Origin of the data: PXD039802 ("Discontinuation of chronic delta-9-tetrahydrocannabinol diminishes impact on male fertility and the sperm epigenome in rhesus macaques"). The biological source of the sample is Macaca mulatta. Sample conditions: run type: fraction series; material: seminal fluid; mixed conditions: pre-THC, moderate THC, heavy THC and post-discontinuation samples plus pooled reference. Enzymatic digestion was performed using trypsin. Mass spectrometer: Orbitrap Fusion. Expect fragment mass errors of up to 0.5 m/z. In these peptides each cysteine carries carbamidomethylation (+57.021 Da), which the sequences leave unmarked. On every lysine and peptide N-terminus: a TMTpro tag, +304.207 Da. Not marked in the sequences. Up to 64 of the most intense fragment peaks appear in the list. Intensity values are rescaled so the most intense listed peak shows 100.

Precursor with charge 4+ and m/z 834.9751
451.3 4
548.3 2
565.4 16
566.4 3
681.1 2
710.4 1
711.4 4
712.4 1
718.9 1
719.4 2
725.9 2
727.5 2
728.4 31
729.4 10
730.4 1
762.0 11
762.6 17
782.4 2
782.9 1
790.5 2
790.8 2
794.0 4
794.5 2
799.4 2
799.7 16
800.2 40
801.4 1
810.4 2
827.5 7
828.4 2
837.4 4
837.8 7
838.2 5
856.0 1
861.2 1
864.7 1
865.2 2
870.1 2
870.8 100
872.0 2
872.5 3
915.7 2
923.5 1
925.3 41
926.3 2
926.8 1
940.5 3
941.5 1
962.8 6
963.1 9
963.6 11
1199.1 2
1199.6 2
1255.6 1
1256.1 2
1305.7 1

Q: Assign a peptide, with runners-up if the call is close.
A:
* LQHGYKDIFTTQNELLVYNK, probability 99%

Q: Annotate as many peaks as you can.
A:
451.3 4 y1
548.3 2 y2-NH3
565.4 16 y2
566.4 3 y2 iso1
681.1 2 n/a
710.4 1 n/a
711.4 4 y3-NH3
712.4 1 y3-NH3 iso1
718.9 1 n/a
719.4 2 n/a
725.9 2 b7²⁺
727.5 2 n/a
728.4 31 y3
729.4 10 y3 iso1
730.4 1 n/a
762.0 11 n/a
762.6 17 b14³⁺
782.4 2 n/a
782.9 1 n/a
790.5 2 n/a
790.8 2 n/a
794.0 4 n/a
794.5 2 n/a
799.4 2 n/a
799.7 16 n/a
800.2 40 b15³⁺
801.4 1 n/a
810.4 2 y4-NH3
827.5 7 y4
828.4 2 y4 iso1
837.4 4 n/a
837.8 7 n/a
838.2 5 n/a
856.0 1 n/a
861.2 1 n/a
864.7 1 n/a
865.2 2 n/a
870.1 2 n/a
870.8 100 b17³⁺
872.0 2 n/a
872.5 3 n/a
915.7 2 n/a
923.5 1 n/a
925.3 41 b18³⁺ or y18-H2O³⁺
926.3 2 n/a
926.8 1 n/a
940.5 3 y5
941.5 1 y5 iso1
962.8 6 n/a
963.1 9 b19³⁺
963.6 11 n/a
1199.1 2 n/a
1199.6 2 n/a
1255.6 1 n/a
1256.1 2 n/a
1305.7 1 n/a

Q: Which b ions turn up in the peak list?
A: b7, b14, b15, b17 and b19.

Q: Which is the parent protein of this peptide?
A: Semenogelin-2 (SEMG2, Q95196), residues 250 to 269; the same sequence is also encoded elsewhere (other genes: 1).

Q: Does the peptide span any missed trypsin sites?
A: missed=1; after K6.